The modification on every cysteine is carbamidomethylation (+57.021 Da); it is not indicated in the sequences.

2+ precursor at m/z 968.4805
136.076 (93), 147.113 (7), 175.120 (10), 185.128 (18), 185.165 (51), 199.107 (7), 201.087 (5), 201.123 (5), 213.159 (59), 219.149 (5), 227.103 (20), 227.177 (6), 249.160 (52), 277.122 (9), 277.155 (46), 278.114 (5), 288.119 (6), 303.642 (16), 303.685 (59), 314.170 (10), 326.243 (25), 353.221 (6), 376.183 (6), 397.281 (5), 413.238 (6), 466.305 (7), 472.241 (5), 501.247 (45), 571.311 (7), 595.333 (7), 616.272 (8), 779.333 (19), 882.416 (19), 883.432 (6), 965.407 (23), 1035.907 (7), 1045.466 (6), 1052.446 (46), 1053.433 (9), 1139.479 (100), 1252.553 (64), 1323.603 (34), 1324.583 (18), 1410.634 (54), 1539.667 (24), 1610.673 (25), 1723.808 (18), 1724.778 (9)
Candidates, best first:
1. VIIAESAISSWYDYYR, probability 0.99
Elemental formula: C91H130N20O27
Error: +2.6 ppm
Matched intensity: 66%
Backbone bonds with an ion: 13 of 15
Protein: Xaa-Pro dipeptidyl-peptidase (pepX, Q8DVS2)
Residues: 368-383
Organism: Streptococcus mutans
Measured neutral mass: 1934.946 Da
Marked peaks: 136.08 imm(Y), 175.12 y1, 185.13 internal IA, 185.17 a2, 201.09 internal AE, 201.12 internal IS, 213.16 b2, 227.18 internal II, 288.12 internal AES, 314.17 internal IAE, 326.24 b3, 397.28 b4, 501.25 y3, 616.27 y4, 779.33 y5, 965.41 y6, 1052.45 y7, 1139.48 y8, 1252.55 y9, 1323.60 y10, 1410.63 y11, 1539.67 y12, 1723.81 y14

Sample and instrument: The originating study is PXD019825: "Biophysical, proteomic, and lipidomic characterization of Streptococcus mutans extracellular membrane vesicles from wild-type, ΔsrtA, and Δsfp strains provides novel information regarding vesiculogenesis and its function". This sample is of Streptococcus mutans serotype C origin. Recorded for this sample: material: cytoplasmic membrane; medium: Terleckyj defined medium; genotype: wild type. The peptides come from proteins digested with trypsin. Instrument: Q Exactive HF.